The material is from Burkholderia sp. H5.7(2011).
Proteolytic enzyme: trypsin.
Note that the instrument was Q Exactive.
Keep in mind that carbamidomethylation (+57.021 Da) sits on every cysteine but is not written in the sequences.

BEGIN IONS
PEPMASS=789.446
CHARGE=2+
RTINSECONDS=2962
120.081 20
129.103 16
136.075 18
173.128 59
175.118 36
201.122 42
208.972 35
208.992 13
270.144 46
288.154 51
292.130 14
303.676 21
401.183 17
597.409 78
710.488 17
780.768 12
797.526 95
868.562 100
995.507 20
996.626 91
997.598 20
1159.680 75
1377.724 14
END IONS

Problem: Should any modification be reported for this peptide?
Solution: No, nothing to report.

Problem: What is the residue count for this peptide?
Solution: It contains 14 residues.

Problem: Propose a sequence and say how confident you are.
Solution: SISMYQASLPVLIR (confidence 99%)

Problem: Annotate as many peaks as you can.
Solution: 136.075 = immonium Y, 173.128 = a_2+, 175.118 = y_1+, 201.122 = b_2+, 270.144 = b_3-H2O+, 288.154 = b_3+, 292.130 = int(YQ), 401.183 = b_4-H2O+, 597.409 = y_5+, 710.488 = y_6+, 797.526 = y_7+, 868.562 = y_8+, 996.626 = y_9+, 1159.680 = y_10+

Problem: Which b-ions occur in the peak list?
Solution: b2 and b3.

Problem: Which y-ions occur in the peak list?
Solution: y1, y5, y6, y7, y8, y9 and y10.

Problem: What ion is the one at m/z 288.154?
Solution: You are looking at b_3+ at m/z 288.154, which corresponds to the first 3 residues (SIS), charge 1+.